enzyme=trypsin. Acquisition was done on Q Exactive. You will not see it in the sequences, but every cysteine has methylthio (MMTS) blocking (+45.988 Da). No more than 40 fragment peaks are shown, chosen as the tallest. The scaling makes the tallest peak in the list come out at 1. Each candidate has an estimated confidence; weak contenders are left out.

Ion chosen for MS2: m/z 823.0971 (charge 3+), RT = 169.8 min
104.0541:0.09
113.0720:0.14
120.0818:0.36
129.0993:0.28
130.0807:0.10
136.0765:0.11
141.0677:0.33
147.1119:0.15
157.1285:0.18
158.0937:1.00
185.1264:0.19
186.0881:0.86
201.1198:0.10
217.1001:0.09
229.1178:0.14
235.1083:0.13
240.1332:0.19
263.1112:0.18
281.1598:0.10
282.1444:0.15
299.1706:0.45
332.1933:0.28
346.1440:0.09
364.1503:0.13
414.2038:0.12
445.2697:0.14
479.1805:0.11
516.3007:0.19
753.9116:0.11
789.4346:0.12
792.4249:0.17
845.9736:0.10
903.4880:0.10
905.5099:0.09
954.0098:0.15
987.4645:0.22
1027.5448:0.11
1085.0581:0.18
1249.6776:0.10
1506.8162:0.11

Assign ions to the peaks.
mz,ion
147.1119,y1 +K
332.1933,y3 +GQ
792.4249,y7
905.5099,y8 +I
1249.6776,y11 +TDK
1506.8162,y14 +GSL
753.9116,y14^2+
789.4346,y15^2+ +A
845.9736,y16^2+ +L
903.4880,y17^2+ +D
954.0098,y18^2+ +T
1027.5448,y19^2+ +F
1085.0581,y20^2+ +D
186.0881,b2 +NA
299.1706,b3 +L
281.1598,b3-H2O
282.1444,b3-NH3
158.0937,a2
229.1178,internal LD
364.1503,internal DFT
479.1805,internal DFTD
120.0818,imm. F

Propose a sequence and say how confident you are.
NALDFTDLAGSLTDKIFEALGQK
Confidence in the match: 99%